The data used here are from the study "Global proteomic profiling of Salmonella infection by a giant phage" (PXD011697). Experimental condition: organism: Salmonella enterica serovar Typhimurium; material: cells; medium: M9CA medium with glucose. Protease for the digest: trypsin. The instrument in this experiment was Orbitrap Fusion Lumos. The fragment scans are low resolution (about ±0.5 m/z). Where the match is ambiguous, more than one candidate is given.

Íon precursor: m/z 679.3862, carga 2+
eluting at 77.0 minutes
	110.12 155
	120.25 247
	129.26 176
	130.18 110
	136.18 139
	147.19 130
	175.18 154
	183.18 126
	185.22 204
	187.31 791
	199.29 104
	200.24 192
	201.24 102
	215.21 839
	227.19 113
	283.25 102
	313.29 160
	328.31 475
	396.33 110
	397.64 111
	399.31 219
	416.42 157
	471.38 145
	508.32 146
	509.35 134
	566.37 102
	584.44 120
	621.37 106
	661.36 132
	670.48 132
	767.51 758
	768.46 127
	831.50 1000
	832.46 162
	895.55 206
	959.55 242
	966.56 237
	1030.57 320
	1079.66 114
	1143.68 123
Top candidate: TLLAQPLLWM(+15.99)R
ID confidence: 0.99
Modifications: oxidation on M10
Formula: C63H104N16O15S
Theoretical neutral mass: 1356.7588 Da
Mass error: -0.7 ppm
Cleavages seen: 7 of 10
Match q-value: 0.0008
Residues the ladder does not order: T1-L2, P6-L7, W9-M10
Fragment annotation: 175.18 is y1; 187.31 is a2; 215.21 is b2; 328.31 is b3; 399.31 is b4; 416.42 is y6++; 508.32 is y3; 621.37 is y4; 670.48 is precursor-H2O++; 831.50 is y6; 832.46 is y6 M+1; 959.55 is y7; 1030.57 is y8; 1143.68 is y9